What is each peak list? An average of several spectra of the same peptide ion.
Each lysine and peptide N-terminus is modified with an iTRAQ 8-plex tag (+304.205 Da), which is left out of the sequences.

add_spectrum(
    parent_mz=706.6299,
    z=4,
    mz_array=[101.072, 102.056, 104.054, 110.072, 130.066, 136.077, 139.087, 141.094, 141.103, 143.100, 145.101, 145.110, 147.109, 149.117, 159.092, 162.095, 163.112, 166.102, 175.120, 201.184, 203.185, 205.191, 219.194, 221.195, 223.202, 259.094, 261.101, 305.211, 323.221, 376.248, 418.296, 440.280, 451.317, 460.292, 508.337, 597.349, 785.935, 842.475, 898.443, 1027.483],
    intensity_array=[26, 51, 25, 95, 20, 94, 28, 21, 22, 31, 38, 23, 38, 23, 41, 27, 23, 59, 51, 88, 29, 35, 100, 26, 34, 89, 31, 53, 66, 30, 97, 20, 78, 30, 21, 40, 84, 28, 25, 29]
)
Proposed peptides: {"LTIQVRPPMDDLLEADDHTIAR": "90%"}
Chemical formula: C115[13C]7H203N34[15N]O39S
Theoretical neutral mass: 2822.4903 Da
Matched intensity: 37%
Order taken from the database: T2-R6, P7-D11, A15-D17, T19-A21
Labelled peaks: 418.296 = b1, 110.072 = imm(H), 785.935 = b11^2, 305.211 = intact tag, 102.056 = imm(E), 175.120 = y1, 597.349 = y5, 460.292 = y4, 1027.483 = y9, 842.475 = b12^2, 101.072 = imm(Q), 898.443 = y8, 104.054 = imm(M), 508.337 = b6^2

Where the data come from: Source organism: Escherichia coli. Ions fragmented via HCD.